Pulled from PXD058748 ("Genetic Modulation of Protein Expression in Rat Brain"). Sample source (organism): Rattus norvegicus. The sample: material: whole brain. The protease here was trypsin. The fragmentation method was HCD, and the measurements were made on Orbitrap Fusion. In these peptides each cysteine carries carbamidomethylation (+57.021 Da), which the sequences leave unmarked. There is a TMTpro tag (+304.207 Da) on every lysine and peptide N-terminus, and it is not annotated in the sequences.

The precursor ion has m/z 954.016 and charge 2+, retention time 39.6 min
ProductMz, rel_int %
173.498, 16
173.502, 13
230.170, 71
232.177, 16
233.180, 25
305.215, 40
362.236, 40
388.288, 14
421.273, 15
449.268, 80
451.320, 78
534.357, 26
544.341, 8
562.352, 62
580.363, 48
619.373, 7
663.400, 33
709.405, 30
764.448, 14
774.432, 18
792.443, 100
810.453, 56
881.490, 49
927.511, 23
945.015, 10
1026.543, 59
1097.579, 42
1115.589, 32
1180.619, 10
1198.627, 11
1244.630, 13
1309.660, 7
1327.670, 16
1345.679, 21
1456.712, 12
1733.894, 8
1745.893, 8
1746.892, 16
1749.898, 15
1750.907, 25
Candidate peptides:
1) GSITEYAATEEK 99%
Modified residues: only the fixed ones
Chemical formula: C71[13C]14H137N15[15N]4O29
Theoretical neutral mass: 1906.0181 Da
Intensity explained: 78%
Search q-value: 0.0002
Taxon: Rattus norvegicus
Precursor neutral mass: 1906.017 Da
Residues the ladder does not order: Y6-A7
Peak annotations:
* 451.32 = y1
* 580.36 = y2
* 709.41 = y3
* 810.45 = y4
* 881.49 = y5
* 1115.59 = y7
* 1244.63 = y8
* 1345.68 = y9
* 362.24 = b1
* 449.27 = b2
* 562.35 = b3
* 663.40 = b4
* 792.44 = b5
* 1026.54 = b7
* 1097.58 = b8
* 1198.63 = b9
* 1327.67 = b10
* 1456.71 = b11
* 544.34 = b3-H2O
* 774.43 = b5-H2O
* 1180.62 = b9-H2O
* 1309.66 = b10-H2O
* 421.27 = a2
* 534.36 = a3
* 764.45 = a5
* 945.02 = precursor-H2O++
* 305.22 = cleaved tag